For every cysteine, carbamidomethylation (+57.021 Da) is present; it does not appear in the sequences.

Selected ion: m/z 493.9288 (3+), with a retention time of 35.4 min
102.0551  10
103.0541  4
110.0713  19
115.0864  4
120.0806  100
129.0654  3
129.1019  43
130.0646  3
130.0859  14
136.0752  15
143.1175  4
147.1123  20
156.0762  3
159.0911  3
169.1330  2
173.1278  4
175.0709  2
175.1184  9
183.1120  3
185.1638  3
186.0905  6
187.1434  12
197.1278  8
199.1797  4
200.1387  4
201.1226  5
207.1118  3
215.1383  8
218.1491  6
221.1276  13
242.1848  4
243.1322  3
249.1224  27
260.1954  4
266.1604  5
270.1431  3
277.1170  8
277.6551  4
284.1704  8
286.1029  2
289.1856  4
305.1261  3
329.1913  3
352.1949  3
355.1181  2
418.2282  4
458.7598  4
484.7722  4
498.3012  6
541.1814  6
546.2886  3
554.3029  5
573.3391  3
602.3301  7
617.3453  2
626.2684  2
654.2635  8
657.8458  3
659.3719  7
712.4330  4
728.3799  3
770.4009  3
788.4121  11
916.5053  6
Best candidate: FESSLKELQEAAK (confidence 0.99)
Modified residues: none | Calculated mass: 1478.7617 Da | Cleavages seen: 9 of 12 | Protein match: inositol-3-phosphate synthase (PHATRDRAFT_45120, B7FWI9) | Precursor neutral mass: 1478.765 Da
Matched peaks:
ion	m/z
immonium E	102.0551
immonium F	120.0806
y1-H2O	129.1019
y1-NH3	130.0859
y1	147.1123
int SS	175.0709
y2-H2O	200.1387
y2-NH3	201.1226
int EL-CO	215.1383
y2	218.1491
int LK	242.1848
int EL	243.1322
a2	249.1224
b2	277.1170
y3	289.1856
y4	418.2282
y8²⁺	458.7598
y5	546.2886
y11²⁺	602.3301
y12-H2O²⁺	657.8458
y6	659.3719
y7-H2O	770.4009
y7	788.4121
y8	916.5053

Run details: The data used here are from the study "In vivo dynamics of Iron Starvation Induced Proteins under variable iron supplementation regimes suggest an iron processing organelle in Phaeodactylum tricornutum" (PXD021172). Biological source: Phaeodactylum tricornutum. Sample conditions: material: cells. The peptides come from proteins digested with trypsin. These spectra were measured on Q Exactive Plus.